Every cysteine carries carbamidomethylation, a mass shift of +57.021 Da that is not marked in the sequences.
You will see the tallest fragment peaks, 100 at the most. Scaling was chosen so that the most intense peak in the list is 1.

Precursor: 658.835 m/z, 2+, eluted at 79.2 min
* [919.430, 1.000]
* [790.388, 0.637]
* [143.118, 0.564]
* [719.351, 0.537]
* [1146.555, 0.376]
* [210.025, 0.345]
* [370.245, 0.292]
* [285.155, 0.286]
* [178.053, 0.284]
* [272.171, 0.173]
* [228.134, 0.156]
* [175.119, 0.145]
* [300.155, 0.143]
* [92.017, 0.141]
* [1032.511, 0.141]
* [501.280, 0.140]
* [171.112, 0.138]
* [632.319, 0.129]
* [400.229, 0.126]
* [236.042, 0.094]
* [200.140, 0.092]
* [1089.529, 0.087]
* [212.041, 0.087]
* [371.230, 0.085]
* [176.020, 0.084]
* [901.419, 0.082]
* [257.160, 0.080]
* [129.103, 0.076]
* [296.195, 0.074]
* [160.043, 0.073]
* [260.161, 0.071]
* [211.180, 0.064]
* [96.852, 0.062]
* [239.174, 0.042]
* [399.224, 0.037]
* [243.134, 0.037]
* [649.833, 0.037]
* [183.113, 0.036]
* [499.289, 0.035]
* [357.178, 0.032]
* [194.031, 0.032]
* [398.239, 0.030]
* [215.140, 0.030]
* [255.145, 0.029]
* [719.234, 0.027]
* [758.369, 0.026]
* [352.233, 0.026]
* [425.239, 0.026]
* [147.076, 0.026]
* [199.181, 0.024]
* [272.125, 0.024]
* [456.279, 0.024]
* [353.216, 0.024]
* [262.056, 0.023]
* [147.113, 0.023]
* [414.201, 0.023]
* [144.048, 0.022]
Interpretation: GIGGIEASMTQPR
Assignment confidence: high, 99%
PTMs: none
Formula: C54H93N17O19S
Calculated mass: 1315.6554 Da
Share of listed intensity explained: 73%
From protein: Probable TonB-dependent receptor (PA4156, Q9HWM5)
Protein's organism: Pseudomonas aeruginosa
Measured neutral mass: 1315.655 Da
Residues whose order the peaks leave open: G1-I2
Assignments:
y1: 175.119
y2: 272.171
y3: 400.229
y4: 501.280
y5: 632.319
y6: 719.351
y7: 790.388
y8: 919.430
y9: 1032.511
y10: 1089.529
y11: 1146.555
b2: 171.112
b3: 228.134
b4: 285.155
b5: 398.239
y2-17: 255.145
y8-18: 901.419
a2: 143.118
a3: 200.140
a4: 257.160
a5: 370.245
precursor-18(2+): 649.833
IE-28 internal: 215.140
IE internal: 243.134
GIE internal: 300.155
GGIE internal: 357.178

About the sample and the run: Sample from Pseudomonas aeruginosa PAO1. The study asks how Pseudomonas aeruginosa changes its proteome when it senses siderophores made by other microbes (xenosiderophores). PAO1 was grown under iron starvation with or without different xenosiderophores, and cell lysates were analysed by shotgun proteomics in biological triplicates. Conditions of this sample: strain: PAO1; material: cell lysate; medium: iron-starvation medium. Proteolytic enzyme: trypsin. Recorded on Q Exactive.